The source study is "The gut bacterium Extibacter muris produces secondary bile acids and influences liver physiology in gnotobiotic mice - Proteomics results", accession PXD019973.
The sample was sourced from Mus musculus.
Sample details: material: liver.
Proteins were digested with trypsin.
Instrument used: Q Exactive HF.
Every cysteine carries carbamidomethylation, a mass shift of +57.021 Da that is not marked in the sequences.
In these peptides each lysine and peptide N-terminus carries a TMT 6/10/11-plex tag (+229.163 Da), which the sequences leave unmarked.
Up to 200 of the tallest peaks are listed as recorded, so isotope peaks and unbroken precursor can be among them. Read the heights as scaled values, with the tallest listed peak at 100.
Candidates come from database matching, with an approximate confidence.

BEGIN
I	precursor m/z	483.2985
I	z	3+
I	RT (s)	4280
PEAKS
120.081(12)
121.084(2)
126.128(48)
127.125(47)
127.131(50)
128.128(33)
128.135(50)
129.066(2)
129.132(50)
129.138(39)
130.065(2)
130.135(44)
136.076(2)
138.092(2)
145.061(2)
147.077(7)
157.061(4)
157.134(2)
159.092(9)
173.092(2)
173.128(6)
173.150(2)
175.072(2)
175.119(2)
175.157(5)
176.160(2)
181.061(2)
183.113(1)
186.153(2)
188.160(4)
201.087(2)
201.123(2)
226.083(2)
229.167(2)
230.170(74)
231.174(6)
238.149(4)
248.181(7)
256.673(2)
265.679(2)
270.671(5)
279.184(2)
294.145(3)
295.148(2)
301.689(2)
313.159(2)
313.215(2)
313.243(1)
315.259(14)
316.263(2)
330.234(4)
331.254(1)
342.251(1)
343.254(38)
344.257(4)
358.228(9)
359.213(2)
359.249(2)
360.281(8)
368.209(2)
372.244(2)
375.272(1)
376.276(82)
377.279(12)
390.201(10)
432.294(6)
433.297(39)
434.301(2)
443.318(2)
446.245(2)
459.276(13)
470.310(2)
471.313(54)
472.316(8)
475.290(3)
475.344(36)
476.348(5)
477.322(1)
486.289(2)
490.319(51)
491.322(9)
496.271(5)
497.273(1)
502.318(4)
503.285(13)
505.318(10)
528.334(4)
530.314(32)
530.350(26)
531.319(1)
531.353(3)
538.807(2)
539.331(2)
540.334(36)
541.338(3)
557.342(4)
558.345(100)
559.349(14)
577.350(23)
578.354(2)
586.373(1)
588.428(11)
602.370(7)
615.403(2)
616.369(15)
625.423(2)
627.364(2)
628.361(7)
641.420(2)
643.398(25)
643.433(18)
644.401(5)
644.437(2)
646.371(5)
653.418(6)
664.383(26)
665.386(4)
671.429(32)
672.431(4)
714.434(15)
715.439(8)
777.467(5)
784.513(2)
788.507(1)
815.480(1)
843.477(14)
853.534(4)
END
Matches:
- IQSILSSGGK (confidence 90%)
PTMs: only the fixed ones; Chemical formula: C58[13C]8H116N14[15N]2O19; Calculated mass: 1446.8812 Da; Error: -5.2 ppm; Intensity explained: 73%; Backbone bonds with an ion: 9 of 9; Taxon: Mus musculus; Neutral mass: 1446.874 Da
Ions assigned: reporter ion = 126.128, reporter ion = 127.125, reporter ion = 127.131, reporter ion = 128.128, reporter ion = 128.135, reporter ion = 129.132, reporter ion = 129.138, reporter ion = 130.135, internal-SG = 145.061, internal-SS-CO = 147.077, internal-SS-H2O = 157.061, internal-SI-CO = 173.128, internal-SS = 175.072, internal-SI-H2O = 183.113, internal-SI = 201.123, tag ion = 230.170, tag ion isotope = 231.174, a1 = 315.259, a1 isotope = 316.263, b1 = 343.254, b1 isotope = 344.257, y1-NH3 = 359.249, y1 = 376.276, y1 isotope = 377.279, y2 = 433.297, y2 isotope = 434.301, a2 = 443.318, b2 = 471.313, b2 isotope = 472.316, y3 = 490.319, y3 isotope = 491.322, a3 = 530.350, a3 isotope = 531.353, b3-H2O = 540.334, b3-H2O isotope = 541.338, b3 = 558.345, b3 isotope = 559.349, y4 = 577.350, y4 isotope = 578.354, a4 = 643.433, a4 isotope = 644.437, y5-H2O = 646.371, b4-H2O = 653.418, y5 = 664.383, y5 isotope = 665.386, b4 = 671.429, b4 isotope = 672.431, y6 = 777.467, b5 = 784.513, b6-H2O = 853.534